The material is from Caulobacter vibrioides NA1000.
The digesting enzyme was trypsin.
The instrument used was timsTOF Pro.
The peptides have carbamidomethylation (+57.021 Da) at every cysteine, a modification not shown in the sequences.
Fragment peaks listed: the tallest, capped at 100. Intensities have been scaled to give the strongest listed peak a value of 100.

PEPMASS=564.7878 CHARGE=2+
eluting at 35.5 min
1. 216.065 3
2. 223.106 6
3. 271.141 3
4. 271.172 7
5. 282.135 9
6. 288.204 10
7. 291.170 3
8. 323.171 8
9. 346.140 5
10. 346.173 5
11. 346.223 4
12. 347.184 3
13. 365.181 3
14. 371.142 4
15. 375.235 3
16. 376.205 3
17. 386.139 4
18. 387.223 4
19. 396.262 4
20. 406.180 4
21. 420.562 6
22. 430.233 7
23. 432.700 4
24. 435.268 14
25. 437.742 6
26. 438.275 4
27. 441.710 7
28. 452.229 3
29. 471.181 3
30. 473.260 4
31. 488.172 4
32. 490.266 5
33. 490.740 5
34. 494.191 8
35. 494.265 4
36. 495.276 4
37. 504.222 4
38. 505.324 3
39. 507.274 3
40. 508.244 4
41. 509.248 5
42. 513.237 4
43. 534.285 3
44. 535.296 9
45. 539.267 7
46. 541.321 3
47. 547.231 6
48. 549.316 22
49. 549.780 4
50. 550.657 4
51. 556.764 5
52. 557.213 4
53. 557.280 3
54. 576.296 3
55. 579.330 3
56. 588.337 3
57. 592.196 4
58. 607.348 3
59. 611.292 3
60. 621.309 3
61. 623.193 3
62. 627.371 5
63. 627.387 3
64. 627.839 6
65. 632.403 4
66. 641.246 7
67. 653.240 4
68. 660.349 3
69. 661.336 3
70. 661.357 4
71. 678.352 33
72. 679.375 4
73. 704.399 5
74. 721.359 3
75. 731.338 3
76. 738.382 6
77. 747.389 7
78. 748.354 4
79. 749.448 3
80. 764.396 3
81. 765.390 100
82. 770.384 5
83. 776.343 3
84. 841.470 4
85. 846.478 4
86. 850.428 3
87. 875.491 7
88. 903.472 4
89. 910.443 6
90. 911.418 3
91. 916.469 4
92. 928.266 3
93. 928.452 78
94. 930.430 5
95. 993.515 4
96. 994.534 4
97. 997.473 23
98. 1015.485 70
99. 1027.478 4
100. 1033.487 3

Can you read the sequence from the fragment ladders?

Precursor at m/z 564.7878 and 2+, hence neutral mass 1127.561 Da.

y ladder, starting at 19.018 for water plus a proton, read from the C-terminus:
y2 288.204: +269.186 = a gap that fits L/I + R (order open)
y3 435.268: +147.064 = F
y4 549.316: +114.048 = N
y5 678.352: +129.036 = E
y6 765.390: +87.038 = S
y7 928.452: +163.062 = Y
y8 1015.485: +87.033 = S
From the final y ion to the whole peptide (MH+): 113.08 = L/I

The steps fix LSYSENF<gap 269.186>, where a mass stands for residues that they leave open. Read L as L or I.

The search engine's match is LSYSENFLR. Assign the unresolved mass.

269.186 = LR (calculated 269.185)
Total: 1127.561 Da calculated, 1127.561 Da from the precursor.

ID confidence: secure, 99%
Fragment assignments:
288.204 → y2
435.268 → y3
549.316 → y4
678.352 → y5
765.390 → y6
928.452 → y7
1015.485 → y8
508.244 → y8++
271.172 → y2-NH3
660.349 → y5-H2O
661.336 → y5-NH3
747.389 → y6-H2O
748.354 → y6-NH3
910.443 → y7-H2O
911.418 → y7-NH3
997.473 → y8-H2O
346.173 → b3-H2O
494.191 → int. YSEN